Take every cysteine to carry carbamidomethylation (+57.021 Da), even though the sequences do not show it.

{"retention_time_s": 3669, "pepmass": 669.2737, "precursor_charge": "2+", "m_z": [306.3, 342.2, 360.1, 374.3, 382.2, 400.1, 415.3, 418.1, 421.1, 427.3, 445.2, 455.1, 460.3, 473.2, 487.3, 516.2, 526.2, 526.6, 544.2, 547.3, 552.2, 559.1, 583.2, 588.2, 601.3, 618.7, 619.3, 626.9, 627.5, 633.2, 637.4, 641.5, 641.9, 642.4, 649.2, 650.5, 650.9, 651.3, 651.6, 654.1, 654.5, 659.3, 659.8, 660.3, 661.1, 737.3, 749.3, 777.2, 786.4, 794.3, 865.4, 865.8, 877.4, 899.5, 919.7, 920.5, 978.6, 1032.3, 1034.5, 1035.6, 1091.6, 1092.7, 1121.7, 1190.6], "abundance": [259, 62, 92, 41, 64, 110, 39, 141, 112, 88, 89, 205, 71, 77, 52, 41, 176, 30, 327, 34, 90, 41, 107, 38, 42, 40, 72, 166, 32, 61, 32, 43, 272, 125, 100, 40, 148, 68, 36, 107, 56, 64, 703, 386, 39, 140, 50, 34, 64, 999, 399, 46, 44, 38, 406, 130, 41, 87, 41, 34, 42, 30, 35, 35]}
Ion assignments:
306.3 → y2 +MR
421.1 → y3 +D
552.2 → y4 +M
737.3 → y6 +AN
794.3 → y7 +G
865.4 → y8 +A
978.6 → y9 +L
547.3 → y10++ +D
360.1 → b3 +EDD
473.2 → b4 +L
544.2 → b5 +A
601.3 → b6 +G
786.4 → b8 +AN
1032.3 → b10 +MD
649.2 → y5-NH3
1190.6 → y11-H2O
342.2 → b3-H2O
455.1 → b4-H2O
526.2 → b5-H2O
583.2 → b6-H2O
899.5 → b9-H2O
445.2 → a4
516.2 → a5
659.8 → precursor-H2O++
Suggested sequence: EDDLAGANMDMR
How sure: almost certain
Modifications: none | Formula: C51H84N16O22S2 | Precursor error: -4.4 ppm | Bond coverage: 8 of 11 | Protein's organism: Prymnesium parvum | Precursor neutral mass: 1336.533 Da

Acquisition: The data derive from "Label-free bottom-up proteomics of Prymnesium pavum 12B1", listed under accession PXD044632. Source organism: Prymnesium parvum. Sample conditions: strain: 12B1; material: lyophilized cell pellet; extract: tryptic peptides (urea/SDS lysate). The proteins were cleaved with trypsin. Data were collected with CID fragmentation on Orbitrap Fusion. Fragment tolerance: 0.5 m/z.